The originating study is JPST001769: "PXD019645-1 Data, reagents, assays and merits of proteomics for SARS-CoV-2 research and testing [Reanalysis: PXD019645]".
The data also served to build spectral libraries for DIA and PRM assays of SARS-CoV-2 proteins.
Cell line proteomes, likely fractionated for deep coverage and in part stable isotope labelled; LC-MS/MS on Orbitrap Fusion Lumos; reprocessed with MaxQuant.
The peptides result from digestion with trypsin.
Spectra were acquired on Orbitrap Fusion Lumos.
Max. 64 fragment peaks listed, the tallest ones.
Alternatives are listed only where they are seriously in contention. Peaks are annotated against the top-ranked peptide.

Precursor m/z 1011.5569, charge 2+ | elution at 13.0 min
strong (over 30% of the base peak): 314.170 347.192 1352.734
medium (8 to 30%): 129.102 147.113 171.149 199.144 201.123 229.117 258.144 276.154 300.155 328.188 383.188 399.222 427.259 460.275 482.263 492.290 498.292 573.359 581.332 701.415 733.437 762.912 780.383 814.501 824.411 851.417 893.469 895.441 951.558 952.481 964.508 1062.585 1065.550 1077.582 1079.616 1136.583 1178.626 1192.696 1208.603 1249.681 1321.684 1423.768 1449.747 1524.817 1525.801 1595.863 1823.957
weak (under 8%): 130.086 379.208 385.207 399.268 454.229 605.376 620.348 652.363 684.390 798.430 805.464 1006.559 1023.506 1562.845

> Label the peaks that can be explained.
147.113 is y1; 276.154 is y2; 347.192 is y3; 460.275 is y4; 573.359 is y5; 701.415 is y6; 814.501 is y7; 951.558 is y8; 1079.616 is y9; 1192.696 is y10; 1352.734 is y11; 1423.768 is y12; 1524.817 is y13; 762.912 is y13(2+); 1595.863 is y14; 798.430 is y14(2+); 1823.957 is y16; 199.144 is b2; 314.170 is b3; 427.259 is b4; 498.292 is b5; 1208.603 is b11; 1321.684 is b12; 1449.747 is b13; 1562.845 is b14; 129.102 is y1-18; 130.086 is y1-17; 258.144 is y2-18; 684.390 is y6-17; 1062.585 is y9-17; 581.332 is b6-18; 652.363 is b7-18; 171.149 is a2; 201.123 is int. DL-28; 229.117 is int. DL; 300.155 is int. DLA; 328.188 is int. VDL; 379.208 is int. IQH; 399.222 is int. VDLA; 492.290 is int. IQHL

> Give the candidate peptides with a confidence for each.
#1 VVDLATAC(+57.02)IQHLQLIAEK, 0.99

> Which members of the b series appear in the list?
b2, b3, b4, b5, b11, b12, b13 and b14.

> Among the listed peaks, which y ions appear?
y1, y2, y3, y4, y5, y6, y7, y8, y9, y10, y11, y12, y13, y14 and y16.

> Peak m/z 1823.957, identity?
m/z 1823.957 is due to y16, that is, the last 16 residues (DLATACIQHLQLIAEK), charge 1+.